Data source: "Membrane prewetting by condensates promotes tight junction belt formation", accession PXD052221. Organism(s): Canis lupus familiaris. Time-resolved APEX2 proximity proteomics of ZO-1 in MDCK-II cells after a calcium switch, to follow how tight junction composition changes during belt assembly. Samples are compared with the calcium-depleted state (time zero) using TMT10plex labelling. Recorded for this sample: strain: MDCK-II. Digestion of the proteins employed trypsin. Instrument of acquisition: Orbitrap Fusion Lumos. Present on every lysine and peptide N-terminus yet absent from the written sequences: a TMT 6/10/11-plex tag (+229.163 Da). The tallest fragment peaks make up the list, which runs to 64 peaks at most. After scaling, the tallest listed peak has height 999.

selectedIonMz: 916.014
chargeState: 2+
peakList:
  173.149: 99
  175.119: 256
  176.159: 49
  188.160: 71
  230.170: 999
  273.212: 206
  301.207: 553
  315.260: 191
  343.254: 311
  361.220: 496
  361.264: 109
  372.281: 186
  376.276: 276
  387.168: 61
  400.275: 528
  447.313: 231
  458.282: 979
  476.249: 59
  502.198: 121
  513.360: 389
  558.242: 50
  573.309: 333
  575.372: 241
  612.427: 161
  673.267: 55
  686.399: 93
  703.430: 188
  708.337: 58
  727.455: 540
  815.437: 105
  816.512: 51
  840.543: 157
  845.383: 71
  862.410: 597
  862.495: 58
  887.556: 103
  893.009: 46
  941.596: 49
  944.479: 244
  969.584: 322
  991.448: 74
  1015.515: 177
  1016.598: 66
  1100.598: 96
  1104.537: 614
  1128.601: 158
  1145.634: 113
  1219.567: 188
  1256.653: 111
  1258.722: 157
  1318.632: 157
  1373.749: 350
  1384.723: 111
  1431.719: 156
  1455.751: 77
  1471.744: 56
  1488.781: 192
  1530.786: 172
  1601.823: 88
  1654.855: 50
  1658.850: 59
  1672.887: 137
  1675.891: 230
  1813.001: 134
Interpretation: LN(deam)DLEEALQQAK
P(correct): 99%
Modifications: deamidation on N2
Share of listed intensity explained: 45%
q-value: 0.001
Protein: Keratin, type II cytoskeletal 2 epidermal (KRT2, P35908)
Protein positions: 442-453
Taxon: Homo sapiens
Neutral mass: 1830.013 Da
Fragment assignments:
230.170 whole tag
315.260 a1
343.254 b1
376.276 y1
447.313 y2
458.282 b2
573.309 b3
575.372 y3
686.399 b4
703.430 y4
815.437 b5
816.512 y5
887.556 y6
944.479 b6
1015.515 b7
1016.598 y7
1100.598 a8
1128.601 b8
1145.634 y8
1256.653 b9
1258.722 y9
1373.749 y10
1384.723 b10
1455.751 b11
1471.744 y11-NH3
1488.781 y11